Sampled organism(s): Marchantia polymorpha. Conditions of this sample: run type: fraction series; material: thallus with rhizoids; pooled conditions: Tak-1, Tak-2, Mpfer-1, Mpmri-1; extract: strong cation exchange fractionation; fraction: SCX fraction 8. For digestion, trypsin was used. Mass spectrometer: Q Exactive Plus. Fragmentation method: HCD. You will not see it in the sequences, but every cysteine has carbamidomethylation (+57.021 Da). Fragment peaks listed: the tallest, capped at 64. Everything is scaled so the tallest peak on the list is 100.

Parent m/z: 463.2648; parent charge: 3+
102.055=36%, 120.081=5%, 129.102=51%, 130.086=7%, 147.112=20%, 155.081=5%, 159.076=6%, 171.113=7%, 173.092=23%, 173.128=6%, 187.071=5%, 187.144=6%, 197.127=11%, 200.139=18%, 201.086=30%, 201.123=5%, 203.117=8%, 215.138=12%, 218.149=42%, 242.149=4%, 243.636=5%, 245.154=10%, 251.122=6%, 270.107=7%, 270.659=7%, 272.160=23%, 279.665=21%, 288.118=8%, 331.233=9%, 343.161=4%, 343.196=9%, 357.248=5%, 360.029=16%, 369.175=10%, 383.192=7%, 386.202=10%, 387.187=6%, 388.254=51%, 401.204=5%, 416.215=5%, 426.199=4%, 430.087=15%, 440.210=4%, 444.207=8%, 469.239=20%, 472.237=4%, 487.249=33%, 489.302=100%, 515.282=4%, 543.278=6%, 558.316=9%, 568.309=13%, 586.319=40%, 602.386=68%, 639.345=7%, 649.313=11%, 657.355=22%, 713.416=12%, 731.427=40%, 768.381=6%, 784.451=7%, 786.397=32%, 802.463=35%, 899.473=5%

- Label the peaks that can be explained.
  {"imm. E": 102.055, "b3-H2O++": 120.081, "y1-H2O": 129.102, "y1-NH3": 130.086, "y1": 147.112, "int. TG": 159.076, "int. VA": 171.113, "int. AE-CO": 173.092, "int. GE": 187.071, "int. IT-CO": 187.144, "int. IT-H2O": 197.127, "b2": 200.139, "int. AE": 201.086, "y2-NH3": 201.123, "int. IT": 215.138, "y2": 218.149, "int. GLA": 242.149, "y5++": 245.154, "int. GET-H2O": 270.107, "int. TVA": 272.160, "int. GET": 288.118, "y3": 331.233, "int. TGLA": 343.196, "b4-NH3": 369.175, "b4": 386.202, "int. GETV": 387.187, "y4": 388.254, "int. ETVA": 401.204, "int. KGET": 416.215, "b5-H2O": 469.239, "b5": 487.249, "y5": 489.302, "b6-H2O": 568.309, "b6": 586.319, "y6": 602.386, "b7-H2O": 639.345, "b7": 657.355, "y7-H2O": 713.416, "y7": 731.427, "b8-H2O": 768.381, "y8-H2O": 784.451, "b8": 786.397, "y8": 802.463, "b9": 899.473}

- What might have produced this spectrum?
  AKGETVAEITGLAK, 0.99

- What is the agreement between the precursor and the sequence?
  By calculation the m/z is 463.2646, which means an error of +0.5 ppm.

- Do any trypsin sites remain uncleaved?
  Count: 1. Location: after K2.